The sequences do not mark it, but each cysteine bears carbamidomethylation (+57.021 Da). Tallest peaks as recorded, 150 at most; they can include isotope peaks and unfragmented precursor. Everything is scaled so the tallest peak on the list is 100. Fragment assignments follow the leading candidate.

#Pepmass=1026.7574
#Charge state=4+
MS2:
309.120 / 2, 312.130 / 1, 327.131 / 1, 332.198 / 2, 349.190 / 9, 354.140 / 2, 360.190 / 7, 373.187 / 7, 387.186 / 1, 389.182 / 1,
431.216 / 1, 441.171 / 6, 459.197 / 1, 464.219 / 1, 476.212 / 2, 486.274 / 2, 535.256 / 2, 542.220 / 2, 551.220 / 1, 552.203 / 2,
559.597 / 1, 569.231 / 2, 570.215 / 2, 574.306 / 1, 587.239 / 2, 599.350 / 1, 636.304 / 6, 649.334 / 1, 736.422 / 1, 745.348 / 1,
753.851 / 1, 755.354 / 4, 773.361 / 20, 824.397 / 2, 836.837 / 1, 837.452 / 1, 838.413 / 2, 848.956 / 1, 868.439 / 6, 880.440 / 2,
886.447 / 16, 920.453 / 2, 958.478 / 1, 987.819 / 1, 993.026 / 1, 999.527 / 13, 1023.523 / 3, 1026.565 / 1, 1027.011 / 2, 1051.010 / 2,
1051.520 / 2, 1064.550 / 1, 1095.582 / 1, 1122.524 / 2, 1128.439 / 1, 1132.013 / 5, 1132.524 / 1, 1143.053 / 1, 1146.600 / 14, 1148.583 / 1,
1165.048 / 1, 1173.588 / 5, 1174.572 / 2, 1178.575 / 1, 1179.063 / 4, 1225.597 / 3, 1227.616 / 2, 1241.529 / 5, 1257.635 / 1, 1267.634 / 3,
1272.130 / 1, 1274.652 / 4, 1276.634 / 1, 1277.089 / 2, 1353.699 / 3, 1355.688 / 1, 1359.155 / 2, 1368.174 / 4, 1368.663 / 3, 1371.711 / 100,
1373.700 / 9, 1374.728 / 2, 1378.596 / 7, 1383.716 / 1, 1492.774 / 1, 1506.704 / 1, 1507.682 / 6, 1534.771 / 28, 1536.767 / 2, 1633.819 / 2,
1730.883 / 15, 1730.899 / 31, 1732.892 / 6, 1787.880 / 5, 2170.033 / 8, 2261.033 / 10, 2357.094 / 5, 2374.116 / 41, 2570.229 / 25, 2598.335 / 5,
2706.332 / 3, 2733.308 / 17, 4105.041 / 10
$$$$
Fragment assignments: 349.19 (y3 +MAK) | 464.22 (y4 +D) | 535.26 (y5 +A) | 636.30 (y6 +T) | 773.36 (y7 +H) | 387.19 (y7++) | 886.45 (y8 +L) | 999.53 (y9 +I) | 1146.60 (y10 +F) | 1274.65 (y11 +Q) | 1371.71 (y12 +P) | 1534.77 (y13 +Y) | 1633.82 (y14 +V) | 1730.90 (y15 +P) | 2598.34 (y25) | 587.24 (b6) | 1128.44 (b10) | 1241.53 (b11 +I) | 1378.60 (b12 +H) | 1506.70 (b13 +K) | 753.85 (b13++) | 958.48 (b18++) | 1051.01 (b21++ +GGA) | 2261.03 (b22 +C) | 2374.12 (b23 +I) | 824.40 (b24+++ +P) | 2570.23 (b25 +V) | 2733.31 (b26 +Y) | 755.35 (y7-H2O) | 868.44 (y8-H2O) | 1257.64 (y11-NH3) | 1353.70 (y12-H2O) | 354.14 (b4-H2O) | 441.17 (b5-H2O) | 569.23 (b6-H2O) | 570.22 (b6-NH3) | 745.35 (b13-NH3++) | 1122.52 (b22-NH3++) | 2357.09 (b23-NH3) | 1178.58 (b23-H2O++) | 1179.06 (b23-NH3++) | 1276.63 (b25-H2O++) | 360.19 (internal PVY) | 373.19 (internal QPF) | 389.18 (internal YPQ) | 486.27 (internal PQFI) | 542.22 (internal PFCH) | 1051.52 (b21++ iso1)
Best hit: EGANSQPFCHIHKPGVGVGGACIPVYPQFILHTADMAK
Assignment confidence: 0.99
Precursor error: +0.9 ppm | Protein: UDP-N-acetyl-D-mannosamine dehydrogenase (NVIE_027330, A0A060HPE7) | Protein's organism: Nitrososphaera viennensis | Observed mass: 4103.000 Da

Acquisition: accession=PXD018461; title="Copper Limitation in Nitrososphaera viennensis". organism=Nitrososphaera viennensis EN76. Sample details: strain: EN76; material: cells; treatment: copper limitation (TETA chelator); time: 13 days; extract: TRIzol protein extract. For digestion, trypsin was used. Data were collected on Q Exactive Plus. Charge deconvolution was applied to those fragments whose charge was readable.